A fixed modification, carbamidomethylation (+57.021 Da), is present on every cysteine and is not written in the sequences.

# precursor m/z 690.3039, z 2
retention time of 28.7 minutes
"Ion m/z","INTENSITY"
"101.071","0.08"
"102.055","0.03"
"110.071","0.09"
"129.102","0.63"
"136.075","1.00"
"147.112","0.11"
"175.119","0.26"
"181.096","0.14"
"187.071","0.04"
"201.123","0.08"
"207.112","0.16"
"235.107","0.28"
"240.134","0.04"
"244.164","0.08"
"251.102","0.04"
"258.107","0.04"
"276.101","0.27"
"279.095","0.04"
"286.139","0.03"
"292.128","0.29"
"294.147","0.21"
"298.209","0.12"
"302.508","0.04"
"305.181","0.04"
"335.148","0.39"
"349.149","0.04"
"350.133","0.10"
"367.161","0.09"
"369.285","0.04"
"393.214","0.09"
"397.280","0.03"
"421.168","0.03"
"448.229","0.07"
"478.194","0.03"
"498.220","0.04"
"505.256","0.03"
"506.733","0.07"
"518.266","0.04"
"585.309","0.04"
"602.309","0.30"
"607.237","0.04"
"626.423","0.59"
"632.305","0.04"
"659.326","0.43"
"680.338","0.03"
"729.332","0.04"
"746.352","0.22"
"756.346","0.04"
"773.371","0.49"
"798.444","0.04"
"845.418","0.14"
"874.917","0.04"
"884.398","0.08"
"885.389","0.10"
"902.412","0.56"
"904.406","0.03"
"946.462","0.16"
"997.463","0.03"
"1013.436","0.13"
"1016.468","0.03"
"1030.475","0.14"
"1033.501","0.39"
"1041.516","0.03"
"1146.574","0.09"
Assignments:
- 175.119: y1
- 335.148: y2
- 448.229: y3
- 505.256: y4
- 602.309: y5
- 659.326: y6
- 773.371: y7
- 902.412: y8
- 1030.475: y9
- 187.071: b2
- 350.133: b3
- 478.194: b4
- 607.237: b5
- 756.346: y7-NH3
- 884.398: y8-H2O
- 885.389: y8-NH3
- 1013.436: y9-NH3
- 506.733: y9-H2O++
- 251.102: internal DY-CO
- 258.107: internal QE
- 279.095: internal DY
- 292.128: internal YQ
- 421.168: internal YQE
- 101.071: imm(Q)
- 102.055: imm(E)
- 136.075: imm(Y)
Rank 1: ADYQENGPGICR [99%]
Modifications: only the fixed ones; Elemental formula: C56H86N18O21S; Theoretical neutral mass: 1378.5936 Da; Precursor error: -0.2 ppm; Intensity explained: 51%; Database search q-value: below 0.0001; Source protein: Actin-related protein 3 (100124233, A0A7M7HC94); Organism: Nasonia vitripennis

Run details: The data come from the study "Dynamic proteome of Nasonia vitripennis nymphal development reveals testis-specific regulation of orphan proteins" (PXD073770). Sample organism: Nasonia vitripennis. Digestion protease: trypsin. Spectra from Q Exactive HF.